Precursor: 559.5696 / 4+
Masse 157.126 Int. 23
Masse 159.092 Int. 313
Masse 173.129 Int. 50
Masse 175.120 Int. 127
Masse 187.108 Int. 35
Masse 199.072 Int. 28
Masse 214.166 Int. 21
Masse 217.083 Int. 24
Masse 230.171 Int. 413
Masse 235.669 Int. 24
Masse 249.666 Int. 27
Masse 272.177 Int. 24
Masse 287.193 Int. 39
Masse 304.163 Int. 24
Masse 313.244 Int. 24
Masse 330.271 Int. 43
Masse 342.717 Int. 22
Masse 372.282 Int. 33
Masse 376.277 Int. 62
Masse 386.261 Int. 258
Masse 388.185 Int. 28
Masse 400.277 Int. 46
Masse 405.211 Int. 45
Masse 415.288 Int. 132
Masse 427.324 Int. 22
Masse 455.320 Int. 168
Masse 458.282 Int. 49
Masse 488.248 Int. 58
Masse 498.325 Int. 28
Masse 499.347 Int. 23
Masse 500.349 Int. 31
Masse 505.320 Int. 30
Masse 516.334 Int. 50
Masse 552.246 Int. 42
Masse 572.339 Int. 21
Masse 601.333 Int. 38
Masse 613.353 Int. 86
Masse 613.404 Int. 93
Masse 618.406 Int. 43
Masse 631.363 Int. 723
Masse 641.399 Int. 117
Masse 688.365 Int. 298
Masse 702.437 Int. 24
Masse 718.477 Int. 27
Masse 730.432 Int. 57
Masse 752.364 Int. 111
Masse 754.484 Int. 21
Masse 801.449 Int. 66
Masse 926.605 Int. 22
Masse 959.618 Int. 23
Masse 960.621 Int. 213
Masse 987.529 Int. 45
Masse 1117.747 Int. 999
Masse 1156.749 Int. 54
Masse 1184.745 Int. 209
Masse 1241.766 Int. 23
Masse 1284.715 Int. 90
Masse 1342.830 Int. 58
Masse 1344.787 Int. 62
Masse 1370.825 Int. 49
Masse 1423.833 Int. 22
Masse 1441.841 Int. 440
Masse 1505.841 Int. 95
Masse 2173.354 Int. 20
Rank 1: K[TMT6plex]GTDVPK[TMT6plex]WISIM[Oxidation]TER, probability 80%; else [TMT6plex]-KGTDVPK[TMT6plex]WISIM[Oxidation]TER, probability 20%
Measured neutral mass: 2234.249 Da
Interpreted peaks (best match):
- b4, 631.363
- y10-CH4SO, 1441.841
- whole tag, 230.171
- Imm-W, 159.092
- y6-CH4SO, 688.365
- b7, 1184.745
- b2, 415.288
- y1, 175.120
- internal PK[TMT6plex]W, 641.399
- y6, 752.364
- y10, 1505.841
- b4-H2O, 613.353
- y7-CH4SO, 801.449
- y9-CH4SO, 1344.787
- y4-CH4SO, 488.248
- a8, 1342.830
- b5, 730.432
- a7, 1156.749
- b3, 516.334
- b8, 1370.825
- y8-CH4SO, 987.529
- y3, 405.211
- a1, 330.271
- y4, 552.246
- y5-CH4SO, 601.333
- b3-H2O, 498.325
- y3-NH3, 388.185
- b3-H2O 2+, 249.666
- y2, 304.163
- a5, 702.437
- internal PK[TMT6plex]WI, 754.484

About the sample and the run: Material from Homo sapiens was analysed. Conditions of this sample: strain: iPSC line with NKX2-1 GFP and SFTPC tdTomato reporters; material: iPSC-derived alveolar epithelial type 2 cells; genotype: doxycycline-inducible KRAS G12D in AAVS1; extract: whole proteome; tmt mix: doxycycline vs vehicle. Digestion of the proteins employed trypsin. The mass spectrometer used for acquisition was Q Exactive HF-X. Fragment peaks have been charge-reduced to 1+ wherever their charge could be determined.